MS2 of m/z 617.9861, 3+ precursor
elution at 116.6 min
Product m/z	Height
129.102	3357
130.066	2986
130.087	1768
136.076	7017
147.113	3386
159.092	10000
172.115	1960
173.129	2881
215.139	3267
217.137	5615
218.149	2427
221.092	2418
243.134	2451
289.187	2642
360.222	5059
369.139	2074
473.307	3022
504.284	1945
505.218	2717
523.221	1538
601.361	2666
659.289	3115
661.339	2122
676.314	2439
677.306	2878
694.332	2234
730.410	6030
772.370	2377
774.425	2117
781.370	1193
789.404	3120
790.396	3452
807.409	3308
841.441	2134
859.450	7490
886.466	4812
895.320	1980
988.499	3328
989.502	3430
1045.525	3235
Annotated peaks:
y1 +K 147.113
y2 +A 218.149
y3 +A 289.187
y4 +A 360.222
y5 +L 473.307
y6 +Q 601.361
y7 +E 730.410
y8 +E 859.450
y9 +W 1045.525
b5 694.332
b6 +L 807.409
y1-H2O 129.102
y1-NH3 130.087
y8-H2O 841.441
b5-H2O 676.314
b5-NH3 677.306
b6-H2O 789.404
b6-NH3 790.396
imm W 159.092
Ranked matches:
1. (carb)-EQHQKLWEEQLAAAK (95%)
Elemental formula: C81H126N24O26
Calculated mass: 1850.9275 Da
Precursor mass error: +4.8 ppm
Explained intensity: 54%
Species: Homo sapiens

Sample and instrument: Origin (species): Homo sapiens. The peptides come from proteins digested with trypsin. MS2 fragmentation method: HCD.